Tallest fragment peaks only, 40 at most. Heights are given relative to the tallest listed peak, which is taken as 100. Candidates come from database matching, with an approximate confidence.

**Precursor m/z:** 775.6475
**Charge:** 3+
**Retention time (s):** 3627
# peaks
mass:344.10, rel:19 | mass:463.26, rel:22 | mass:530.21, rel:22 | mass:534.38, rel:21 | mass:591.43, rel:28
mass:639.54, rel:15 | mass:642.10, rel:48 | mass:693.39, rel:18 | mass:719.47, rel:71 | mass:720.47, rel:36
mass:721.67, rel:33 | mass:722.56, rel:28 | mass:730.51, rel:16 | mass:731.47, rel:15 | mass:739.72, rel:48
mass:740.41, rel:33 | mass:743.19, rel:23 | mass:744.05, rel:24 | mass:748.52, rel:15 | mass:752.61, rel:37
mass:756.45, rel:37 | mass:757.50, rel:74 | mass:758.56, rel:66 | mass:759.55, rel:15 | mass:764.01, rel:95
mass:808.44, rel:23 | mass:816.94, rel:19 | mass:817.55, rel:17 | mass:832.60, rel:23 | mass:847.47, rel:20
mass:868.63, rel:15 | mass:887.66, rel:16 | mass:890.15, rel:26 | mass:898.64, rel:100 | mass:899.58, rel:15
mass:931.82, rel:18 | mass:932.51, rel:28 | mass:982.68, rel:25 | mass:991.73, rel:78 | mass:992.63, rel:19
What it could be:
1) (fo)-EDAGEYEC(cam)HASNSQGQASASAK (0.85)
Mass error: -1.8 ppm
Explained intensity: 45%
Cleavages seen: 10 of 21
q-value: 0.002
Taxon: Homo sapiens
Neutral mass: 2323.921 Da
Assignments:
b3: 344.10
y5: 463.26
b5: 530.21
y6: 534.38
b11(2+): 639.54
b6: 693.39
y8: 719.47
y8 M+1: 720.47
b13(2+): 739.72
y15(2+): 752.61
y16(2+): 816.94
b15(2+): 832.60
y9: 847.47
y17(2+): 898.64
b17(2+): 931.82
y19-H2O(2+): 982.68
y19(2+): 991.73

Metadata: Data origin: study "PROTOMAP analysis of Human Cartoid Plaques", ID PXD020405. Biological source: Homo sapiens. Sample details: material: carotid atherosclerotic plaque tissue; clinical group: carotid atherosclerosis; method: SDS-PAGE in-gel tryptic digest, label-free LC-MS/MS; fraction: gel band 15. The enzyme used for digestion was trypsin. The fragments were produced by CID. Fragments were measured at unit resolution, so match them within 0.5 m/z.